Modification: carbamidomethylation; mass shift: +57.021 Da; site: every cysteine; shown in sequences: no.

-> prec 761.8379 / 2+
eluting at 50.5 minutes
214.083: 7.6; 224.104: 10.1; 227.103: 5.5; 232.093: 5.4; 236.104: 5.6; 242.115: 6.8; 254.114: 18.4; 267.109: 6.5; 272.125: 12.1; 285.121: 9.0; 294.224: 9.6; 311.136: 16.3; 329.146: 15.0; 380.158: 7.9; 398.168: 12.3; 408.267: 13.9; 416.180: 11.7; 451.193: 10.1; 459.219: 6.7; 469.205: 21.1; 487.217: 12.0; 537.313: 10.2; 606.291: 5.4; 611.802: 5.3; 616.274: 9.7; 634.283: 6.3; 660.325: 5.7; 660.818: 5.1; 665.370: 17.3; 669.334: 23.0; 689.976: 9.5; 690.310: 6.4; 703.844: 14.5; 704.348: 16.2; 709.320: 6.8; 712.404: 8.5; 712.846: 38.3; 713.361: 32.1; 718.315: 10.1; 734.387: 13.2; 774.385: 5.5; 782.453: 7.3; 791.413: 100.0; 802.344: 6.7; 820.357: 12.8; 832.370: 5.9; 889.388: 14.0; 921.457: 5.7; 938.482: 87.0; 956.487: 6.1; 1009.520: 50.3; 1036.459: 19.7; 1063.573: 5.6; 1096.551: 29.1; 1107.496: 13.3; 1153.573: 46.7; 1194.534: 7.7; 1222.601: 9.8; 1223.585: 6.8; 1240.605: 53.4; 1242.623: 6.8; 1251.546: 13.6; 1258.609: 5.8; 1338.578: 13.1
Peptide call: SPSGSAFGS(ph)QENLR(+6), 0.99
Elemental formula: C53[13C]6H94N19O26P; Mass error: +3.7 ppm; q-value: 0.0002; Protein's organism: Homo sapiens
Annotation: 294.224 (y2) | 408.267 (y3) | 537.313 (y4) | 665.370 (y5) | 832.370 (y6) | 889.388 (y7) | 1036.459 (y8) | 1107.496 (y9) | 1194.534 (y10) | 1251.546 (y11) | 1338.578 (y12) | 718.315 (y13^2) | 272.125 (b3) | 329.146 (b4) | 416.180 (b5) | 487.217 (b6) | 634.283 (b7) | 734.387 (y6-98) | 791.413 (y7-98) | 938.482 (y8-98) | 1009.520 (y9-98) | 1096.551 (y10-98) | 1153.573 (y11-98) | 1240.605 (y12-98) | 669.334 (y13-98^2) | 709.320 (y13-18^2) | 254.114 (b3-18) | 311.136 (b4-18) | 398.168 (b5-18) | 469.205 (b6-18) | 616.274 (b7-18) | 459.219 (a6) | 606.291 (a7) | 712.846 (precursor-98^2) | 214.083 (int SGS-18) | 224.104 (int PSG-18) | 232.093 (int SGS) | 242.115 (int PSG)

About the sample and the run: Sample species: Homo sapiens. Experimental condition: strain: Jurkat (CD22BBz CAR clone) co-incubated with NALM6; material: cells; time: 15 min co-incubation; extract: phosphopeptides (TiO2 and Fe-NTA enrichment); fraction: high pH fraction 11. Protease used: trypsin. Spectra from Q Exactive HF-X, fragmentation method HCD.